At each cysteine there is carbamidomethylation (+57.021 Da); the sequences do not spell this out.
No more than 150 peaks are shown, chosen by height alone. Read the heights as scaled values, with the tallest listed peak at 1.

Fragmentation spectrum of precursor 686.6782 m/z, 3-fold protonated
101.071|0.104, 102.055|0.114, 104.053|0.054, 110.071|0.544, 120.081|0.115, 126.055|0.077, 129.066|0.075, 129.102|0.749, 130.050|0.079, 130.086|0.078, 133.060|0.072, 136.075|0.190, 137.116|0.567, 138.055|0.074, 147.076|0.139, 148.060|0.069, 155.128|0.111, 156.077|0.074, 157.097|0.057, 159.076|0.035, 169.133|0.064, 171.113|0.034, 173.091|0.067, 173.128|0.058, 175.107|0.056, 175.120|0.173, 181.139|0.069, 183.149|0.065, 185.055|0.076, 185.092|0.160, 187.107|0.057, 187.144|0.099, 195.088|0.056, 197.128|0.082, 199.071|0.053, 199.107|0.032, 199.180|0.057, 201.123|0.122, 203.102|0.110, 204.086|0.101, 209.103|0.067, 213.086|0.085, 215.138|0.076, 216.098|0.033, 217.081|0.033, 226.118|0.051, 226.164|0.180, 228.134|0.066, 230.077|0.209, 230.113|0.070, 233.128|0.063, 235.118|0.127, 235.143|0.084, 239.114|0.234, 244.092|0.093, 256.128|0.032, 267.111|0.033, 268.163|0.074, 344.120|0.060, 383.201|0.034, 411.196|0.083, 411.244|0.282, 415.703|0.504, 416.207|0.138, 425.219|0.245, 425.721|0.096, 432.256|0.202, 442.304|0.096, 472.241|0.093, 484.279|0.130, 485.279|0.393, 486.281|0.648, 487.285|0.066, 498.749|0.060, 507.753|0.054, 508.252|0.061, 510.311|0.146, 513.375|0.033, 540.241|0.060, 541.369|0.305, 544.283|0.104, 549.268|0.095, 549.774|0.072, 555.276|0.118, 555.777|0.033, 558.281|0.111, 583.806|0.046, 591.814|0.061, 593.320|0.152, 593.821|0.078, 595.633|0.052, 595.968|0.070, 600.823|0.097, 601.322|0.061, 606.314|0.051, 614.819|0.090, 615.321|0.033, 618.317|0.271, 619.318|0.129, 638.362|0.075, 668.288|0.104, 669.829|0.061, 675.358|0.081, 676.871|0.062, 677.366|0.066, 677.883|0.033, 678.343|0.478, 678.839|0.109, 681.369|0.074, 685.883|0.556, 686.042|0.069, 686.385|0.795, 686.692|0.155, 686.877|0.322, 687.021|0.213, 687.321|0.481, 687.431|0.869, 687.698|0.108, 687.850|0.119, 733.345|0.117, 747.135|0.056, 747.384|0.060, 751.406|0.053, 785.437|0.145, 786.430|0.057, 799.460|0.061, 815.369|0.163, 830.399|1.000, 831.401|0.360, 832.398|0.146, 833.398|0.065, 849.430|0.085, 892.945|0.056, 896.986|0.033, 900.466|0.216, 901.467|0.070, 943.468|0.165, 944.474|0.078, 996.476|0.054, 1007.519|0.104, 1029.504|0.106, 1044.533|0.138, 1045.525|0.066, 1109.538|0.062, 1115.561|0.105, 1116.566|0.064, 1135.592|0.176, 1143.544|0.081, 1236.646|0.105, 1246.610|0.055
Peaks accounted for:
mz,ion
175.120,y1 +R
432.256,y3 +KE
618.317,y5 +AD
733.345,y6 +D
830.399,y7 +P
415.703,y7²⁺
1044.533,y9 +TL
892.945,y15²⁺
595.633,y15³⁺
619.318,y16³⁺ +A
203.102,b2 +TT
411.196,b4 +AH
540.241,b5 +E
668.288,b6 +Q
815.369,b7 +F
943.468,b8 +K
472.241,b8²⁺
507.753,b9²⁺ +A
1115.561,b10 +T
558.281,b10²⁺
614.819,b11²⁺ +L
185.092,b2-H2O
256.128,b3-H2O
996.476,b9-H2O
498.749,b9-H2O²⁺
549.268,b10-H2O²⁺
606.314,b11-NH3²⁺
747.384,b14-H2O²⁺
175.107,a2
383.201,a4
101.071,immonium Q
102.055,immonium E
110.071,immonium H
120.081,immonium F
416.207,y7²⁺+i
508.252,b9²⁺+i
549.774,b10-H2O²⁺+i
595.968,y15³⁺+i
615.321,b11²⁺+i
831.401,y7+i
832.398,y7+2i
833.398,y7+3i
944.474,b8+i
1116.566,b10+i
Leading candidate: TTAHEQFKATLPDADKER (very high)
Modified residues: none
Calculated mass: 2057.0178 Da
Bond coverage: 14 of 17
Protein's organism: Homo sapiens
Observed mass: 2057.013 Da
Order not fixed by the main ion series: A14-D15, K16-E17

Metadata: Species sampled: Homo sapiens. Experimental condition: material: cell lysate; method: SILAC, Q Exactive; silac pair: MCF-10A vs MCF-7. Fragmented using HCD.